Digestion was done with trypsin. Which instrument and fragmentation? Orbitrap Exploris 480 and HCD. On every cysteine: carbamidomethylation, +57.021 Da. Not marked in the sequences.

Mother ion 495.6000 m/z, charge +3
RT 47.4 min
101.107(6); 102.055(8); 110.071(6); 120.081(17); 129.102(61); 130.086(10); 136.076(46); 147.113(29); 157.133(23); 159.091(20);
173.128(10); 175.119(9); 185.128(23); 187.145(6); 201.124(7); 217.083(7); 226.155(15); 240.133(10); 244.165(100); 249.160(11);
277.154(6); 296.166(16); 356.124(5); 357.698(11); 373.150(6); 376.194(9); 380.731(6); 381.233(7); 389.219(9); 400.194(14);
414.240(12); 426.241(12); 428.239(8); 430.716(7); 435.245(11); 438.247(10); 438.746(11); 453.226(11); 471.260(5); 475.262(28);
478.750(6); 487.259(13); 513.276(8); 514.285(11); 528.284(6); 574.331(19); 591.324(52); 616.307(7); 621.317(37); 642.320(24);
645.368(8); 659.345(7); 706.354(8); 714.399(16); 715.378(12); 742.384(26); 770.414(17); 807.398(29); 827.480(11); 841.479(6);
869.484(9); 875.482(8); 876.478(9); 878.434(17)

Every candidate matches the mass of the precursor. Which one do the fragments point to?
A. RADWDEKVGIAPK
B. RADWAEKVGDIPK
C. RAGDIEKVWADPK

The answer is C, RAGDIEKVWADPK.

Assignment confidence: 99%
Assigned peaks: 244.165 is y2 | 129.102 is y1-H2O | 621.317 is b11 2+ | 147.113 is y1 | 642.320 is b6 | 159.091 is Imm-W | 770.414 is b7 | 226.155 is y2-H2O | 400.194 is b4 | 426.241 is b8-H2O 2+ | 715.378 is y6 | 435.245 is b8 2+ | 130.086 is y1-NH3 | 869.484 is b8 | 102.055 is Imm-E | 513.276 is b5 | 616.307 is y5 | 373.150 is int(WAD) | 528.284 is b9 2+ | 101.107 is Imm-K
Likely also present: IATDPYVGR (2+, m/z 496.26): 175.119 is y1 | 185.128 is b2 | 591.324 is y5 | 706.354 is y6 | 807.398 is y7 | 878.434 is y8